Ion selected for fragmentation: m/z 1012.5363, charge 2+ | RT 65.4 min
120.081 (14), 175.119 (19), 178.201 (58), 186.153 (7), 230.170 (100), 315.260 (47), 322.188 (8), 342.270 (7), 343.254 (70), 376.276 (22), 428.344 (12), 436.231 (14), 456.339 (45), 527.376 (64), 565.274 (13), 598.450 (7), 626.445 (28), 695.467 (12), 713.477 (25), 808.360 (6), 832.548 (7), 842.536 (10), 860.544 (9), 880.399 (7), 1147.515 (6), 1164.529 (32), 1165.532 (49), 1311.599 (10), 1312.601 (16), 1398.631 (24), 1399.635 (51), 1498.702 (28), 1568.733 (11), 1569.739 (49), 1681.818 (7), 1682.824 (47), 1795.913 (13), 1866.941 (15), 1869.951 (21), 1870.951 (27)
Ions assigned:
120.081: Imm-F
175.119: y1
230.170: intact tag
315.260: a1
322.188: y2
343.254: b1
428.344: a2
436.231: y3
456.339: b2
527.376: b3
565.274: y4
598.450: a4
626.445: b4
695.467: b5-H2O
713.477: b5
808.360: y6
832.548: a6
842.536: b6-H2O
860.544: b6
1164.529: y10
1311.599: y11
1312.601: y11 isotope
1398.631: y12
1568.733: y14
1681.818: y15
Sequences that fit: {"(+229.16)-IIAVSFPSTANEENFR": "99%"}
Mods: a TMT 6/10/11-plex tag on the N-terminus | Elemental formula: C88[13C]4H143N22[15N]O28 | Calculated monoisotopic mass: 2023.0577 Da | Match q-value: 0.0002 | From protein: Tensin-1 (Tns1, E9Q0S6) | Protein positions: 193-208 | Precursor neutral mass: 2023.058 Da | Residues whose order the peaks leave open: P7-A10, N11-E12

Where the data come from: Species of origin: Mus musculus. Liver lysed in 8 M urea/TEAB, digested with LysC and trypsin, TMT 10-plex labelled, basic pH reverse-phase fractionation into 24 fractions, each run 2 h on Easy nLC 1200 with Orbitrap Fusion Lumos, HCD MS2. Recorded for this sample: run type: fraction series; material: liver; genotype: Hlcs floxed; time: 24 h fasted; tmt mix: eGFP-injected control and iCre-injected Hlcs liver knockout; fraction: 10. Protein cleavage by trypsin. Peptides were fragmented with HCD and the spectra were recorded on Orbitrap Fusion Lumos.